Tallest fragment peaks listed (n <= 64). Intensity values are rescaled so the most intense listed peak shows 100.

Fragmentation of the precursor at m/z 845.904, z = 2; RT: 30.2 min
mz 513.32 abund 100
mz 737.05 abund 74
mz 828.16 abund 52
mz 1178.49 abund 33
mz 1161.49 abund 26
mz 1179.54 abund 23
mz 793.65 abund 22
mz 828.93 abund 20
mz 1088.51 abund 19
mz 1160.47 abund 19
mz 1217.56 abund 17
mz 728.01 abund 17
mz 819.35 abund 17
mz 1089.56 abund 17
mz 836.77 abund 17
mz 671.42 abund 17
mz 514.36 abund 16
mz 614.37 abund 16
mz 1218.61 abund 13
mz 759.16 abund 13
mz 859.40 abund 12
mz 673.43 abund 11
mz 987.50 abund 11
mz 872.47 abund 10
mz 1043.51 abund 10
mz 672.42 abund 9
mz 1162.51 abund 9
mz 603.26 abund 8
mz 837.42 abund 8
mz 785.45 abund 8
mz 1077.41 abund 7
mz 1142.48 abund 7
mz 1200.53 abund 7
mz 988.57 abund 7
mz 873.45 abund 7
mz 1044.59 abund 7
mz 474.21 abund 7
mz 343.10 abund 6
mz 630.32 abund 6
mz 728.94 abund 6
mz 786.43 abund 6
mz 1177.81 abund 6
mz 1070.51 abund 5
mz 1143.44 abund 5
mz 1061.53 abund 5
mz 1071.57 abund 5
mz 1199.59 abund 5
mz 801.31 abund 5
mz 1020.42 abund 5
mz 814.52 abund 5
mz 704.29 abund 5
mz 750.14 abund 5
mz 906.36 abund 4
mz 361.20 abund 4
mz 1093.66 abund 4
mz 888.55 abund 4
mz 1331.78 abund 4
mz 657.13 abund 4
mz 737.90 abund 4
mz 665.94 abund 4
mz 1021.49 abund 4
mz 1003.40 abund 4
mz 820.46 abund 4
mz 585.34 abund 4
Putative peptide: SSWIETDSNGTPQLR (high)
Mods: none; Chemical formula: C71H111N21O27; Calculated monoisotopic mass: 1689.7958 Da; Explained intensity: 60%; Bonds covered: 10 of 14
Ions assigned: y4 = 513.32, y5 = 614.37, y6 = 671.42, y7 = 785.45, y8 = 872.47, y9 = 987.50, y10 = 1088.51, y11 = 1217.56, y12 2+ = 665.94, y13 2+ = 759.16, b3 = 361.20, b4 = 474.21, b5 = 603.26, b6 = 704.29, b7 = 819.35, b8 = 906.36, b9 = 1020.42, b10 = 1077.41, b11 = 1178.49, y10-H2O = 1070.51, y11-H2O = 1199.59, y11-NH3 = 1200.53, b3-H2O = 343.10, b5-H2O = 585.34, b7-H2O = 801.31, b9-NH3 = 1003.40, b11-H2O = 1160.47, b11-NH3 = 1161.49, prec-H2O 2+ = 836.77, y4 M+1 = 514.36, y6 M+1 = 672.42, b7 M+1 = 820.46, y8 M+1 = 873.45, y9 M+1 = 988.57, b9 M+1 = 1021.49, b11-NH3 M+1 = 1162.51, b11 M+1 = 1179.54, y11 M+1 = 1218.61

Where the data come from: Taxon: Mycobacterium tuberculosis variant bovis BCG. Conditions of this sample: strain: BCG; material: membrane vesicles; extract: SDS-PAGE in-gel tryptic digest. The digest was prepared with trypsin. Mass spectrometer: LTQ Orbitrap Velos Pro. MS2 resolution: low (0.5 m/z tolerance).